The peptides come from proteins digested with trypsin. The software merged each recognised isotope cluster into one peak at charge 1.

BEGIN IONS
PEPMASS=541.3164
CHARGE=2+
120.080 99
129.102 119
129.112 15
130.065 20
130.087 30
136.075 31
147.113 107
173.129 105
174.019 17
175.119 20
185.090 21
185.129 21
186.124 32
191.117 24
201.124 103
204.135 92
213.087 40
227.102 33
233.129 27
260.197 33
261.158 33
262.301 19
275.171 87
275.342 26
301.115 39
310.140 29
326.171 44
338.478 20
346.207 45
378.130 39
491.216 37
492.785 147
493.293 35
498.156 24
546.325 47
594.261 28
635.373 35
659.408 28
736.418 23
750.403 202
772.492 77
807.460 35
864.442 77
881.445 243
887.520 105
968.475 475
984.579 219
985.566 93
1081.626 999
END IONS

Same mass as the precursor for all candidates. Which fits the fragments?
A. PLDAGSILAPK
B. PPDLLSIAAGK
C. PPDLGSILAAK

B; PPDLLSIAAGK.

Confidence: secure, 99%
Fragment annotation: y1-H2O (129.10), y1-NH3 (130.09), y1 (147.11), y2-H2O (186.12), y2 (204.14), y3 (275.17), b3 (310.14), internal PDL (326.17), y4 (346.21), y10++ (492.79), y6 (546.33), y7 (659.41), b7 (736.42), y8 (772.49), b8 (807.46), y9 (887.52), y10 (984.58), p (1081.63)